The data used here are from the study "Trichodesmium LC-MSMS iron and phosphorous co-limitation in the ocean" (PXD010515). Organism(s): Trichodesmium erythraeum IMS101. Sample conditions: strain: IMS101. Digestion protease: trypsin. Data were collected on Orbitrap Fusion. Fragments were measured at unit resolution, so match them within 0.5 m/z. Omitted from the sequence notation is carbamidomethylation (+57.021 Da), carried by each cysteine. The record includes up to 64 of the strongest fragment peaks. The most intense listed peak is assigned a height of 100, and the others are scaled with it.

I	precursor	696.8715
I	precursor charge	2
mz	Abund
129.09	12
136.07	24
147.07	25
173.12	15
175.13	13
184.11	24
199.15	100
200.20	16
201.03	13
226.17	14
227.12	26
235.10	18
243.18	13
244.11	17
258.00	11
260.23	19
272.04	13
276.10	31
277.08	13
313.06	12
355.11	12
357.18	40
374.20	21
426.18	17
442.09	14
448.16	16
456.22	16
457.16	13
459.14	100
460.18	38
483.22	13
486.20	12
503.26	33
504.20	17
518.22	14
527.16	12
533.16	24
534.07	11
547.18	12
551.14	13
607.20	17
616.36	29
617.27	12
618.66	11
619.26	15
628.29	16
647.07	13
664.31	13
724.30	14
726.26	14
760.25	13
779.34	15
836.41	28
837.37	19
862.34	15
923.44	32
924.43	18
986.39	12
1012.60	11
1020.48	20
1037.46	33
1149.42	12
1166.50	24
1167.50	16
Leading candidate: ILENSGYIENLK (0.99)
Modifications: none | Molecular formula: C62H101N15O21 | Precursor mass error: -0.9 ppm | Cleavages seen: 10 of 11 | Protein match: ATP-dependent DNA helicase (Tery_4232, Q10WZ1) | Residues: 541-552
Labelled peaks:
ion	m/z
y1 +K	147.07
y2 +L	260.23
y3 +N	374.20
y4 +E	503.26
y5 +I	616.36
y6 +Y	779.34
y7 +G	836.41
y8 +S	923.44
y9 +N	1037.46
y10 +E	1166.50
b2 +IL	227.12
y1-H2O	129.09
y2-NH3	243.18
y3-NH3	357.18
y4-NH3	486.20
y9-NH3	1020.48
b7-NH3	760.25
a2	199.15
imm(Y)	136.07
y5 iso1	617.27
y7 iso1	837.37
y8 iso1	924.43
y10 iso1	1167.50